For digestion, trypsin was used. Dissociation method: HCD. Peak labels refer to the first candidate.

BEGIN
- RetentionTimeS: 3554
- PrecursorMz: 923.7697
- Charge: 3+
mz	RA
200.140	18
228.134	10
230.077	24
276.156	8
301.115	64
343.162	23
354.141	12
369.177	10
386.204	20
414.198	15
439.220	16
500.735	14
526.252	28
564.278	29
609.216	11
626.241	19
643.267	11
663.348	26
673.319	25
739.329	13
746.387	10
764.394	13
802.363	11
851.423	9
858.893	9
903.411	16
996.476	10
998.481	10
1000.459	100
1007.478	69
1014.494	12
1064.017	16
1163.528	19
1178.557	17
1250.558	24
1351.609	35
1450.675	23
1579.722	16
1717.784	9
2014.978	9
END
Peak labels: y2 +EK at 276.156, y3 +Y at 439.220, y4 +S at 526.252, y5 +F at 673.319, y6 +E at 802.363, y7 +T at 903.411, y8 +P at 1000.459, y8++ at 500.735, y9 +Y at 1163.528, y10 +S at 1250.558, y11 +T at 1351.609, y12 +V at 1450.675, y13 +E at 1579.722, y14++ +H at 858.893, y17++ +PLS at 1007.478, y18++ +I at 1064.017, y20++ +ND at 1178.557, b3 +ADN at 301.115, b4 +L at 414.198, b6 +ND at 643.267, b6-NH3 at 626.241, b7-NH3 at 739.329, a4 at 386.204, internal NL-CO at 200.140, internal NL at 228.134, internal DN at 230.077, internal DNL at 343.162, internal SHE at 354.141, internal PLSHE at 564.278, internal PLSHEV at 663.348
Suggested sequence: ADNLNDIPLSHEVTSYPTEFSYEK
Conf.: 0.99
Formula: C123H181N29O44 | Monoisotopic mass: 2768.2817 Da | Precursor error: +2.0 ppm | Cleavages seen: 17 of 23 | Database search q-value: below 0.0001 | Order taken from the database: A1-N3, N5-D6, P8-S10, E23-K24